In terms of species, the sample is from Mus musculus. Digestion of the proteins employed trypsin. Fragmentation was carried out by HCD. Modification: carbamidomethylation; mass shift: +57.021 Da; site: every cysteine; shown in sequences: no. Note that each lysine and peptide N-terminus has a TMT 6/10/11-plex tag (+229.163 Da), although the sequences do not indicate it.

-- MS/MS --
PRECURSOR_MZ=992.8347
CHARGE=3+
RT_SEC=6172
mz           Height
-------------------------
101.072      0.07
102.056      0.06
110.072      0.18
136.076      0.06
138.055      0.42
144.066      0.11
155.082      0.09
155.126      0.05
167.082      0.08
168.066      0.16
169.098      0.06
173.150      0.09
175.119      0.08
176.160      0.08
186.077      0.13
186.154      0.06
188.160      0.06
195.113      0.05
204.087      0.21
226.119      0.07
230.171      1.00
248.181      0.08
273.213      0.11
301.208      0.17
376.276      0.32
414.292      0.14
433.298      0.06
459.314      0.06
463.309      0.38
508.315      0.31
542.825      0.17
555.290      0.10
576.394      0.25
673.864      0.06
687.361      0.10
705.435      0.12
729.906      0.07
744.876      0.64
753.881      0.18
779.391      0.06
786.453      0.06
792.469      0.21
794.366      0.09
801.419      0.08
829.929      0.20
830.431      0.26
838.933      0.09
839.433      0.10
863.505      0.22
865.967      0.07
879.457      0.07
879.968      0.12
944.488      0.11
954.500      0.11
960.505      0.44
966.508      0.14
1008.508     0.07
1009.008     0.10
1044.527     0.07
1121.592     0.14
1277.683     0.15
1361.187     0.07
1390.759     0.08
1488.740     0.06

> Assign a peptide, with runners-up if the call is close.
AIEKDS[+79.9663]CEDIGVEEASELSK [99%]

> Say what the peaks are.
- 102.06: imm E
- 230.17: whole tag
- 273.21: a(1)
- 301.21: b(1)
- 376.28: y(1)
- 414.29: b(2)
- 463.31: y(2)
- 508.32: b(5)(2+)
- 542.83: b(6)-H3PO4(2+)
- 576.39: y(3)
- 687.36: b(8)-H3PO4(2+)
- 705.44: y(4)
- 744.88: b(9)-H3PO4(2+)
- 792.47: y(5)
- 801.42: b(10)-H3PO4(2+)
- 829.93: b(11)-H3PO4(2+)
- 830.43: b(11)-H3PO4(2+)+i
- 863.51: y(6)
- 879.46: b(12)-H3PO4(2+)
- 1008.51: b(14)-H3PO4(2+)
- 1009.01: b(14)-H3PO4(2+)+i
- 1121.59: y(8)
- 1277.68: y(10)
- 1390.76: y(11)
- 1488.74: b(9)-H3PO4

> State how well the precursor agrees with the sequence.
m/z (calc) = 992.8291; error = +5.6 ppm.

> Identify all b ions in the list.
b1, b2 and b5.